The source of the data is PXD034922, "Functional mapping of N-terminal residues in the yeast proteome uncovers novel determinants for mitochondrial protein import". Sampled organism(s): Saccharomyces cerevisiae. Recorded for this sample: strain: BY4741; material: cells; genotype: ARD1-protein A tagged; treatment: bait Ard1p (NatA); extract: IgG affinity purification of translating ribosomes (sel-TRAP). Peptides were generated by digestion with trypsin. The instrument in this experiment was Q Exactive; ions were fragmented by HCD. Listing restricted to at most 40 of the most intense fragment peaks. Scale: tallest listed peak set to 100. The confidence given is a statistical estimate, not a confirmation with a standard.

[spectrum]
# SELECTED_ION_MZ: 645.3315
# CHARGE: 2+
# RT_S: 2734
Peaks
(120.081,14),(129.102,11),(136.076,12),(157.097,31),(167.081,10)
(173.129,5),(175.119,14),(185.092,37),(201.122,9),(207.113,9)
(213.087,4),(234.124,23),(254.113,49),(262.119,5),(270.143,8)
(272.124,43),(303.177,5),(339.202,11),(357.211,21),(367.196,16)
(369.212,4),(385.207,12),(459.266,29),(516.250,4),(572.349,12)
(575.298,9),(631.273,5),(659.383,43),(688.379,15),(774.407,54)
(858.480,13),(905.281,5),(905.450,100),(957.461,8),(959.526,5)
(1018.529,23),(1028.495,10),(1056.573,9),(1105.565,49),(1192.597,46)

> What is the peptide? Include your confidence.
PSSIMDSIGVQR
Confidence in the match: 99%

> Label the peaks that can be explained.
a2 at 157.097 | b2-H2O at 167.081 | internal SI-CO at 173.129 | y1 at 175.119 | b2 at 185.092 | internal SI at 201.122 | b3-H2O at 254.113 | b3 at 272.124 | y2 at 303.177 | a4 at 357.211 | b4-H2O at 367.196 | b4 at 385.207 | y4 at 459.266 | b5 at 516.250 | y5 at 572.349 | b6 at 631.273 | y6 at 659.383 | y7 at 774.407 | y8 at 905.450 | y9 at 1018.529 | y10 at 1105.565 | y11 at 1192.597

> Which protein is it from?
SMY2 homolog 2 (SYH1, Q02875), residues 43 to 54.